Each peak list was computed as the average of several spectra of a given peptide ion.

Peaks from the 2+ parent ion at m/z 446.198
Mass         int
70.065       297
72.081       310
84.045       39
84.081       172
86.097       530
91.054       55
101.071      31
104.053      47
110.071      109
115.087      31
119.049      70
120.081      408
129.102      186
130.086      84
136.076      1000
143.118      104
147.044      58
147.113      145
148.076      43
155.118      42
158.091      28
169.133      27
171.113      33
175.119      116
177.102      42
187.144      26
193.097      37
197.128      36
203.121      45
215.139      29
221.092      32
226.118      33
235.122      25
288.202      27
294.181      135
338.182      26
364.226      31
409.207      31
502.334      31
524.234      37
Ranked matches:
1. YGFN[Deamidated]DFK [99%]
Mods: deamidation on N4; Formula: C43H54N8O13; Calculated mass: 890.3810 Da; Explained intensity: 49%; Bond coverage: 5 of 6; Residues the ladder does not order: Y1-G2
Peak identities:
y1 147.113
y2 294.181
y3 409.207
y4 524.234
b2 221.092
y1-H2O 129.102
y1-NH3 130.086
a2 193.097
immonium K-NH3 84.081
immonium F 120.081
immonium Y 136.076

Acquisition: Organism(s): Escherichia coli. Fragmentation technique: HCD.